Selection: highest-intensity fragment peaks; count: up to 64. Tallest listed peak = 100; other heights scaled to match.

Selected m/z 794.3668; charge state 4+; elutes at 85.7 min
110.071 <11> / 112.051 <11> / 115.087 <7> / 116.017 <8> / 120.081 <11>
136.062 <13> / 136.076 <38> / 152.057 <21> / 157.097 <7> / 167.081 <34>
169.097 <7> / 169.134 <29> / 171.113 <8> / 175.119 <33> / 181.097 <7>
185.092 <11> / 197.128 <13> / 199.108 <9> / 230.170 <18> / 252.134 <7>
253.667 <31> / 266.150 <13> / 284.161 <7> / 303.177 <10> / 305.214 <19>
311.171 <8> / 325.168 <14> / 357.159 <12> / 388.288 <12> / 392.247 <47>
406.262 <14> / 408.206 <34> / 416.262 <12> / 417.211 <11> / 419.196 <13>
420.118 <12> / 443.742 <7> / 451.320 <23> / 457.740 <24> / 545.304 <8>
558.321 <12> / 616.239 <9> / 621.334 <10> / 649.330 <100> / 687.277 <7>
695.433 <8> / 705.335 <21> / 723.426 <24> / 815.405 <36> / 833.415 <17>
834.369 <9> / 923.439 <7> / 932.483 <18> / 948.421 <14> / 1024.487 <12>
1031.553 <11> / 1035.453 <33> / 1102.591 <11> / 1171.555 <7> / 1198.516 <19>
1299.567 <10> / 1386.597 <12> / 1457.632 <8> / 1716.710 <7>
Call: (+304.21)-SPC(+57.02)PSVVAPVC(+57.02)GSDASTYSNEC(+57.02)ELQR (confident, 99%)
Mods: a TMTpro tag on the N-terminus, carbamidomethylation on C3, carbamidomethylation on C11 and carbamidomethylation on C22
Monoisotopic mass: 3173.4388 Da
Precursor mass error: -0.2 ppm
Intensity explained: 62%
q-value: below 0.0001
Organism: Homo sapiens
Observed mass: 3173.438 Da
Residues whose order the peaks leave open: P2-C3, P4-S5, P9-C11, G12-D14, N20-E21
What each peak is: y1+ 175.12; y2+ 303.18; y3+ 416.26; y4+ 545.30; y5+ 705.34; y7+ 948.42; y8+ 1035.45; y9+ 1198.52; y10+ 1299.57; y11+ 1386.60; y12+ 1457.63; y15+ 1716.71; b1+ 392.25; b3+ 649.33; b5+ 833.42; b6+ 932.48; b7+ 1031.55; b8+ 1102.59; b5-H2O+ 815.41; a3+ 621.33; internal-PS-CO 157.10; internal-PS-H2O 167.08; internal-AP 169.10; internal-PV-CO 169.13; internal-VA 171.11; internal-PS 185.09; internal-PV 197.13; internal-PSV-H2O 266.15; internal-PSV 284.16; internal-PVC(+57.02) 357.16; internal-C(+57.02)GSD 420.12; internal-PVC(+57.02)GSD 616.24; imm. Y 136.08; cleaved tag 305.21

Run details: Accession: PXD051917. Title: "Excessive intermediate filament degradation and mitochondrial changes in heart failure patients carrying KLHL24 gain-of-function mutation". Organism(s): Homo sapiens. Enzyme: trypsin. The spectra come from Orbitrap Exploris 480, and fragmentation was by HCD.